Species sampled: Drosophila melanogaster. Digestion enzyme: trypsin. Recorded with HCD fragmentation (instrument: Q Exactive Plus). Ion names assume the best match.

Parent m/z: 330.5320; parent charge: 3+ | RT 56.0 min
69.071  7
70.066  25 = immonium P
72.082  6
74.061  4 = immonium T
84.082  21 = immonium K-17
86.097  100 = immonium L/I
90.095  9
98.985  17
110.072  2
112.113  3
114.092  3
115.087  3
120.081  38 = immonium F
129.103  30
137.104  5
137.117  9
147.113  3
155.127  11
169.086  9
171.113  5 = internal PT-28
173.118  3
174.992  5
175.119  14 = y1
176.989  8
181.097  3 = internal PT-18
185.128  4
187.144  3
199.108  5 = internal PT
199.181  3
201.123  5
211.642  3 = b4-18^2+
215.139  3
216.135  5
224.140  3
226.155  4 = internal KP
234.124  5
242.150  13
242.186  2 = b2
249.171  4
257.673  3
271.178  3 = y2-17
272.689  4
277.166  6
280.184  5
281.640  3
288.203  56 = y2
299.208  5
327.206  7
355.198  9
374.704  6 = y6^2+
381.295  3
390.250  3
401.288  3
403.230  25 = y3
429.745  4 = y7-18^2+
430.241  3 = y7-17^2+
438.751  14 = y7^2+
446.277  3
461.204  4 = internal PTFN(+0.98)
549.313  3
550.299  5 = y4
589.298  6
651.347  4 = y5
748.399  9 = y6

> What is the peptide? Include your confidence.
IKPTFN(+0.98)IR
Probability: 0.99

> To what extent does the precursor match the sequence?
The calculated m/z is 330.5308, so the error is +3.6 ppm.

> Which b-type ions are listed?
b2.

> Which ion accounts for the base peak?
m/z 86.097: immonium L/I, the immonium ion of leucine or isoleucine.

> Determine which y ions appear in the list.
y1, y2, y3, y4, y5, y6 and y7.